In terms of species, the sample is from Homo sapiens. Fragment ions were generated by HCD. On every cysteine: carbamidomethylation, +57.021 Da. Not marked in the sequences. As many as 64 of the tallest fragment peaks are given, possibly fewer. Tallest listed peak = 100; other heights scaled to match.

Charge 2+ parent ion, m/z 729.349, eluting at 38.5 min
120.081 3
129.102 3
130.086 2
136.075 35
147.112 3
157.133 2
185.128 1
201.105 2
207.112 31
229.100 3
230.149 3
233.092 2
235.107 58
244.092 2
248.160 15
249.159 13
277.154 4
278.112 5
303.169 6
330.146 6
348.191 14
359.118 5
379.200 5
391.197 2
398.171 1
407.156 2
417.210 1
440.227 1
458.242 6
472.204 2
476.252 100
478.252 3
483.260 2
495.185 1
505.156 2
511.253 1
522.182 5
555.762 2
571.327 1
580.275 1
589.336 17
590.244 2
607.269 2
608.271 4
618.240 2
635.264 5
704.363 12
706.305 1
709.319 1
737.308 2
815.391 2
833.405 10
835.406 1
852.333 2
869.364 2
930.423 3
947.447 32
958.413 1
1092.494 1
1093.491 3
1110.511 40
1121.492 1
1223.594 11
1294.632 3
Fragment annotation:
* 129.102 = y1-H2O
* 130.086 = y1-NH3
* 136.075 = imm Y
* 147.112 = y1
* 157.133 = int(AI-CO)
* 185.128 = int(AI)
* 201.105 = int(PM-CO)
* 207.112 = a2
* 229.100 = int(PM)
* 230.149 = y2-H2O
* 235.107 = b2
* 244.092 = int(NE)
* 248.160 = y2
* 249.159 = int(IY-CO)
* 277.154 = int(IY)
* 278.112 = int(YN)
* 330.146 = int(PMT)
* 348.191 = b3
* 359.118 = int(NED)
* 379.200 = y3
* 391.197 = int(IYN)
* 407.156 = int(YNE)
* 417.210 = y7^2
* 458.242 = y4-H2O
* 472.204 = int(NEDI)
* 476.252 = y4
* 483.260 = a4
* 511.253 = b4
* 522.182 = int(YNED)
* 555.762 = y9^2
* 571.327 = y5-H2O
* 589.336 = y5
* 608.271 = b5-NH3
* 704.363 = y6
* 737.308 = b6-NH3
* 815.391 = y7-H2O
* 833.405 = y7
* 852.333 = b7-NH3
* 869.364 = b7
* 930.423 = y8-NH3
* 947.447 = y8
* 1092.494 = y9-H2O
* 1093.491 = y9-NH3
* 1110.511 = y9
* 1223.594 = y10
* 1294.632 = y11
Top hit: YAIYNEDIPMTK
How sure: near certain, 99%
Could also be: n/a
Modifications: none
Calculated mass: 1456.6908 Da
Matched intensity: 93%
Cleavages seen: 11 of 11
Species: Homo sapiens
Observed mass: 1456.683 Da
Residues the ladder does not order: none